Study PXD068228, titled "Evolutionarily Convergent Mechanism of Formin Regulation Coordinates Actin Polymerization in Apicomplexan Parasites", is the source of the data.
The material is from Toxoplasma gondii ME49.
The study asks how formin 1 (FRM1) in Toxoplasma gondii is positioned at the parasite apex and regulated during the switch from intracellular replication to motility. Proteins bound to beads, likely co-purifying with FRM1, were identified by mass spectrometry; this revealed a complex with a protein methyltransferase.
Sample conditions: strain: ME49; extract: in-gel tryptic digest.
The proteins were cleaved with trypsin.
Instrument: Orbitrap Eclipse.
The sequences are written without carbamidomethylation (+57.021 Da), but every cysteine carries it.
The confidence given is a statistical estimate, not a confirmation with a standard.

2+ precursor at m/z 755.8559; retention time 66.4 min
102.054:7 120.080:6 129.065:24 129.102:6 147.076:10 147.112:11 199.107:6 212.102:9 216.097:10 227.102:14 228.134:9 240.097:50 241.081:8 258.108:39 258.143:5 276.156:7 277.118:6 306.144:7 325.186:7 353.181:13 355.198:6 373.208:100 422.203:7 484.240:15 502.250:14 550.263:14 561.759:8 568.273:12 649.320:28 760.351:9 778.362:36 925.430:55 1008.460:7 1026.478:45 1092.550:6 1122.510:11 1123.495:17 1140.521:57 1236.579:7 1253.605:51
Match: EQLNTFEFEPEK
Confidence: very high
PTMs: none | Monoisotopic mass: 1509.6987 Da | Precursor error: -1.0 ppm | Intensity explained: 89% | Cleavages seen: 10 of 11 | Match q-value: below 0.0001 | Protein's organism: Toxoplasma gondii | Measured neutral mass: 1509.697 Da
Labelled peaks: 147.11 y1 +K, 276.16 y2 +E, 373.21 y3 +P, 502.25 y4 +E, 649.32 y5 +F, 778.36 y6 +E, 925.43 y7 +F, 1026.48 y8 +T, 1140.52 y9 +N, 1253.61 y10 +L, 258.11 b2 +EQ, 129.10 y1-H2O, 258.14 y2-H2O, 355.20 y3-H2O, 484.24 y4-H2O, 760.35 y6-H2O, 1008.46 y8-H2O, 1122.51 y9-H2O, 1123.50 y9-NH3, 561.76 y9-H2O 2+, 1236.58 y10-NH3, 240.10 b2-H2O, 241.08 b2-NH3, 353.18 b3-H2O, 568.27 b5-H2O, 102.05 a1, 199.11 internal-EP-CO, 216.10 internal-NT, 227.10 internal-EP, 228.13 internal-LN, 277.12 internal-FE, 120.08 F immonium